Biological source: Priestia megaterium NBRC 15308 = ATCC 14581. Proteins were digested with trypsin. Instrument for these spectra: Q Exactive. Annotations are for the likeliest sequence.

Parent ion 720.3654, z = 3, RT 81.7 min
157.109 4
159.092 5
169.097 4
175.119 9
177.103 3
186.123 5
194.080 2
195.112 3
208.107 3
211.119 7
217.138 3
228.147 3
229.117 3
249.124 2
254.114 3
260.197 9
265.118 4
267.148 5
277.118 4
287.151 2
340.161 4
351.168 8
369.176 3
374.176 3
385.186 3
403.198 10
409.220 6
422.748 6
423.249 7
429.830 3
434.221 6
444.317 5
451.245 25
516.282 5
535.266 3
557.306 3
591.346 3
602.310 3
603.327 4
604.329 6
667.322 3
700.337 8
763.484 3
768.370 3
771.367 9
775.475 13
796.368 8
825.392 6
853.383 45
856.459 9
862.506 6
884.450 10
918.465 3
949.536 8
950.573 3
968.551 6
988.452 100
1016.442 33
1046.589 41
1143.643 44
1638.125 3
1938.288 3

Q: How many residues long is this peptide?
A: Its length is 19 residues.

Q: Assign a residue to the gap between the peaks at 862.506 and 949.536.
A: Gap: 87.030 | Match: serine (S) | Residue mass: 87.032

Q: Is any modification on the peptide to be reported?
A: No, there is none to report.

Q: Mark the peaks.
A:
y(2) +LK 260.197
y(4) +AL 444.317
y(7) +PSF 775.475
y(8) +S 862.506
y(9) +S 949.536
y(10) +P 1046.589
y(11) +P 1143.643
b(2) +AR 228.147
b(5) +EYF 667.322
b(6) +E 796.368
b(7) +G 853.383
b(8) +Y 1016.442
y(8)-18(2+) 422.748
y(8)-17(2+) 423.249
b(2)-17 211.119
b(3)-17 340.161
a(6) 768.370
a(7) 825.392
a(8) 988.452
int. PP 195.112
int. FE-28 249.124
int. FE 277.118
int. PPSS 369.176
int. PSFA 403.198
int. PSFAL 516.282

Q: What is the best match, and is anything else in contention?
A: AREYFEGYPPSSPSFALLK (prob. 0.99)

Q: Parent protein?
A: BrxA/BrxB family bacilliredoxin (BG04_1351, A0A0B6AMA7), residues 91 to 109.